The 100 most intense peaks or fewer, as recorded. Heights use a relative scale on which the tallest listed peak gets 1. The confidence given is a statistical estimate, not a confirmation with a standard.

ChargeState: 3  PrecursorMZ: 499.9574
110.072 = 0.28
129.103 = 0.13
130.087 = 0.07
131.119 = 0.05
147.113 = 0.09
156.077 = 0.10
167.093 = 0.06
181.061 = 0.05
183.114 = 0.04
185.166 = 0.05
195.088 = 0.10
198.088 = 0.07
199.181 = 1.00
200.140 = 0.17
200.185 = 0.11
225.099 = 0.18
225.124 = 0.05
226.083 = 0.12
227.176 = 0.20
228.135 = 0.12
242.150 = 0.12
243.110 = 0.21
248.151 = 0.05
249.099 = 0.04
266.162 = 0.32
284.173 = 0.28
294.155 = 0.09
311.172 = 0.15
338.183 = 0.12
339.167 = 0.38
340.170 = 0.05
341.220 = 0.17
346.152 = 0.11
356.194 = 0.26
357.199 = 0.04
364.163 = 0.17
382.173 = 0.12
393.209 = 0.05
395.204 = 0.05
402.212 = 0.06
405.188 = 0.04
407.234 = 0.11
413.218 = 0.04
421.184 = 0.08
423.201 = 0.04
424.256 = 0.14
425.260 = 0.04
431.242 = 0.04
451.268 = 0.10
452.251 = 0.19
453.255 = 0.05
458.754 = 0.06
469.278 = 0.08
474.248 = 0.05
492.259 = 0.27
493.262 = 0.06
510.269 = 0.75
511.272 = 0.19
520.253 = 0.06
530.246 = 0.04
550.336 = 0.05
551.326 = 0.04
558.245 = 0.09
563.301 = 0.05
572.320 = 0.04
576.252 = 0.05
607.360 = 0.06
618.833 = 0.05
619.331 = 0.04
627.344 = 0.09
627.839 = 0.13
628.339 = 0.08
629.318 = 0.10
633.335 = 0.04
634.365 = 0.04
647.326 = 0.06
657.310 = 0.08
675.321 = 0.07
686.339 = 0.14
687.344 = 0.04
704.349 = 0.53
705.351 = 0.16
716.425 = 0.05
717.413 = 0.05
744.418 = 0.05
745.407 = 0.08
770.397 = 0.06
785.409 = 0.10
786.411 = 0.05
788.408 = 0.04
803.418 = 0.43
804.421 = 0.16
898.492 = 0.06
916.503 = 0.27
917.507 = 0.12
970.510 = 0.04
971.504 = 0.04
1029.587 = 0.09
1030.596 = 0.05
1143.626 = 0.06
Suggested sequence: LLQNLLVGHPEHK
Probability: 99%
Error: +2.7 ppm | Intensity explained: 73% | Bonds covered: 11 of 12 | Neutral mass: 1496.850 Da
Ions assigned: 199.181 = a2, 510.269 = y4, 704.349 = y6, 803.418 = y7, 266.162 = y2-H2O, 284.173 = y2, 110.072 = immonium H, 492.259 = y4-H2O, 916.503 = y8, 356.194 = internal-LQN, 243.110 = internal-QN, 227.176 = b2, 511.272 = y4 iso1, 452.251 = b4-NH3, 200.140 = internal-NL-CO, 364.163 = internal-HPE, 341.220 = internal-NLL, 705.351 = y6 iso1, 804.421 = y7 iso1, 686.339 = y6-H2O, 627.839 = y11-NH3++, 129.103 = y1-H2O, 228.135 = internal-NL, 242.150 = internal-LQ, 917.507 = y8 iso1, 346.152 = internal-HPE-H2O, 200.185 = a2 iso1, 195.088 = internal-GH, 785.409 = y7-H2O, 629.318 = y5-H2O, 451.268 = b4-H2O, 627.344 = y11-H2O++, 294.155 = internal-VGH, 1029.587 = y9, 147.113 = y1, 628.339 = y11-NH3++ iso1, 469.278 = b4, 421.184 = internal-GHPE, 130.087 = y1-NH3, 898.492 = y8-H2O, 647.326 = y5, 493.262 = y4-H2O iso1, 402.212 = y7++, 1143.626 = y10, 458.754 = y8++, 167.093 = internal-GH-CO, 395.204 = y3-H2O, 453.255 = b4-NH3 iso1, 393.209 = y7-H2O++, 1030.596 = y9 iso1, 786.411 = y7-H2O iso1, 413.218 = y3, 357.199 = internal-LQN iso1, 572.320 = y10++, 687.344 = y6-H2O iso1

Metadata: The biological source of the sample is Homo sapiens. The experiment used HCD for fragmentation.